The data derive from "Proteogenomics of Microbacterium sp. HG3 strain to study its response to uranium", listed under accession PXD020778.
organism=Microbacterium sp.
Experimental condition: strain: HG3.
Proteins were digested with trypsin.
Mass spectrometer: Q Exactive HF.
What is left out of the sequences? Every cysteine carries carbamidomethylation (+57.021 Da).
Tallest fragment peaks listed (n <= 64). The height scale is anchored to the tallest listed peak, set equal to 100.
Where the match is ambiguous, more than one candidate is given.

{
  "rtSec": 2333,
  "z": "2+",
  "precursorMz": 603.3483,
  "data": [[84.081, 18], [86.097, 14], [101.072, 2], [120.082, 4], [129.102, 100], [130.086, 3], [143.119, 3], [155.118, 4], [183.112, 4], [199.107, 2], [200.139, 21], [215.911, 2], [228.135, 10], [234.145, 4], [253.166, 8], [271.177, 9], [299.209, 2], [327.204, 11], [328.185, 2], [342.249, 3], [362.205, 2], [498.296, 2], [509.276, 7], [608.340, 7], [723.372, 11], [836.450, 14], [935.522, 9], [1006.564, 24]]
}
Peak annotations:
  234.15 y_2 +SK
  362.21 y_3 +Q
  509.28 y_4 +F
  608.34 y_5 +V
  723.37 y_6 +D
  836.45 y_7 +L
  935.52 y_8 +V
  1006.56 y_9 +A
  200.14 b_2 +AK
  271.18 b_3 +A
  129.10 y_1-H2O
  130.09 y_1-NH3
  183.11 b_2-NH3
  253.17 b_3-H2O
  299.21 int. KAV
  328.19 int. VLD
  84.08 imm(K-NH3)
  86.10 imm(L/I)
  101.07 imm(Q)
  120.08 imm(F)
Candidate sequences:
  AKAVLDVFQSK (0.99)
Mods: none
Molecular formula: C55H92N14O16
Monoisotopic mass: 1204.6816 Da
Precursor mass error: +0.4 ppm
Intensity explained: 88%
Bonds covered: 8 of 10
Neutral mass: 1204.682 Da
Residues the ladder does not order: A1-K2, S10-K11